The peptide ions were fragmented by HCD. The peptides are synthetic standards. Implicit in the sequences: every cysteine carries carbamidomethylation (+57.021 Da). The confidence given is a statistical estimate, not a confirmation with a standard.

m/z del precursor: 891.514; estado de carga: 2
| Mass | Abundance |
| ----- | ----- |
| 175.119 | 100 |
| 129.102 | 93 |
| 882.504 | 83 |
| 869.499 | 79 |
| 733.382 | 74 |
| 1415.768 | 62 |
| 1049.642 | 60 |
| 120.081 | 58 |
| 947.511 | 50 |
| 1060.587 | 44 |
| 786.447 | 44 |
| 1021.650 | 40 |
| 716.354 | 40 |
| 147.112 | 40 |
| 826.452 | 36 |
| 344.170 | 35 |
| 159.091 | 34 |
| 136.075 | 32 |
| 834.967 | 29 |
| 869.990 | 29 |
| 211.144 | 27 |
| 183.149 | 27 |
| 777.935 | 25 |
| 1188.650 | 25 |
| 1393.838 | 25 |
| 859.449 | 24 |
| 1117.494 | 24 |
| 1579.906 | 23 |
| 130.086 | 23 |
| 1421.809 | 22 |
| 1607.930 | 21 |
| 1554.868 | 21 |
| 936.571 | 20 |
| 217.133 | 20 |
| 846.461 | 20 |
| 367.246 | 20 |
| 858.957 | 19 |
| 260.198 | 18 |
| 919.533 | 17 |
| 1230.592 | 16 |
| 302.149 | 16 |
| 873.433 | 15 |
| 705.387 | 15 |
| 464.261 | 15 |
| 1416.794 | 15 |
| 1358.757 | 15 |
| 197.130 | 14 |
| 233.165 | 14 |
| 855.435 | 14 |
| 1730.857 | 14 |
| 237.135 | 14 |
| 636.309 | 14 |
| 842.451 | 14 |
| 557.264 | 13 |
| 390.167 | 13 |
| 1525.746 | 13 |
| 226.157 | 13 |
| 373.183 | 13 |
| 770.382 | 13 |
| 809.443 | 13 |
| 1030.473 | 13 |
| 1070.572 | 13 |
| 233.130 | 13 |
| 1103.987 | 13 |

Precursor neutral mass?
1781.013 Da, i.e. (m/z − 1.00728) × 2.

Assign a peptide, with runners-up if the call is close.
LPRGGLQLTLPFGAWR
Match confidence: 99%

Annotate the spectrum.
y1: 175.119
y6: 733.382
y7: 846.461
y8: 947.511
y9: 1060.587
y10: 1188.650
y12: 1358.757
y13: 1415.768
y14++: 786.447
y15++: 834.967
b2: 211.144
b3: 367.246
b9: 936.571
b10: 1049.642
b14: 1421.809
b15: 1607.930
y2-NH3: 344.170
y6-NH3: 716.354
y14-NH3: 1554.868
y14-NH3++: 777.935
y15-NH3++: 826.452
b5-NH3: 464.261
b9-NH3: 919.533
a2: 183.149
a10: 1021.650
a14: 1393.838
a15: 1579.906
precursor-H2O++: 882.504
int. PFG: 302.149
imm F: 120.081
imm W: 159.091